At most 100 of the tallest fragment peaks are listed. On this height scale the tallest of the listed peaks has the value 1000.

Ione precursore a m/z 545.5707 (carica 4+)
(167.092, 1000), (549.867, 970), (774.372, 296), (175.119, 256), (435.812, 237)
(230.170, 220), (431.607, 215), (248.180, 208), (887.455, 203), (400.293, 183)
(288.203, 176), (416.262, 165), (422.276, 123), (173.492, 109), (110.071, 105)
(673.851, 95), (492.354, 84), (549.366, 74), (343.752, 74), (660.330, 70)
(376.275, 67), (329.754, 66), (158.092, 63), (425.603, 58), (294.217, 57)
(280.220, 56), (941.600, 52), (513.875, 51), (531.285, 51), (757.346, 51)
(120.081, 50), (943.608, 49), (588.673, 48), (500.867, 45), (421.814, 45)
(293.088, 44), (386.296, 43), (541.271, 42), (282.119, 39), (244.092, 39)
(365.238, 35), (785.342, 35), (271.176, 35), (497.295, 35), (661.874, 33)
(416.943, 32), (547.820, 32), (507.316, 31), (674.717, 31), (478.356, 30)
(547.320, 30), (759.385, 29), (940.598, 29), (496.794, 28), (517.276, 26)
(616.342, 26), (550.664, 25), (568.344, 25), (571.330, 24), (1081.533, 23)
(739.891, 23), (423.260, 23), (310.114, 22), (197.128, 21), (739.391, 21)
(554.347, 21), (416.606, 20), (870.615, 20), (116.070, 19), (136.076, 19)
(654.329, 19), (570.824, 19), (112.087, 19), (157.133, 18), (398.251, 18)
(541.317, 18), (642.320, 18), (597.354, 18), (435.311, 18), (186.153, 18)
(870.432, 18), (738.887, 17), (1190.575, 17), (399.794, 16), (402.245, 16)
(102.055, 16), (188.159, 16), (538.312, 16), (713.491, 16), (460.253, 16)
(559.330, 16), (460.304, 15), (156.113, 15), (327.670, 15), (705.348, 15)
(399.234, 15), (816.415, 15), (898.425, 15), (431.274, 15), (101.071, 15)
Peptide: [+229.1629]-K[+229.1629]VLAIDH[+57.0215]LNEDQLR, 0.90
Modified residues: a TMT 6/10/11-plex tag on the N-terminus, a TMT 6/10/11-plex tag on K1 and carbamidomethylation on H7; Formula: C90[13C]8H165N25[15N]2O28; Error: +0.5 ppm; Backbone bonds with an ion: 13 of 13; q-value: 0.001; Protein match: Troponin T, cardiac muscle (Tnnt2, H8WGD3)
Annotated peaks:
175.119	y1
288.203	y2
416.262	y3
531.285	y4
660.330	y5
774.372	y6
887.455	y7
1081.533	y8
541.271	y8++
294.217	b1++
343.752	b2++
400.293	b3++
870.615	b4
435.812	b4++
492.354	b5++
549.867	b6++
431.607	b7+++
507.316	b9+++
588.673	b11+++
158.092	y1-NH3
271.176	y2-NH3
398.251	y3-H2O
399.234	y3-NH3
642.320	y5-H2O
757.346	y6-NH3
870.432	y7-NH3
541.317	p-NH3++++
244.092	NE internal
282.119	DH[+57.0215]-CO internal
310.114	DH[+57.0215] internal
101.071	imm(Q)
102.055	imm(E)
110.071	imm(H)
112.087	imm(R-NH3)
230.170	cleaved tag

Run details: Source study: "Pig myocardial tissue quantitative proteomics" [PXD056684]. The origin of the sample is Sus scrofa domesticus. Sample details: strain: Large White; material: myocardial tissue. Digestion protease: trypsin. Tandem mass spectra were obtained on Orbitrap Fusion by means of HCD fragmentation.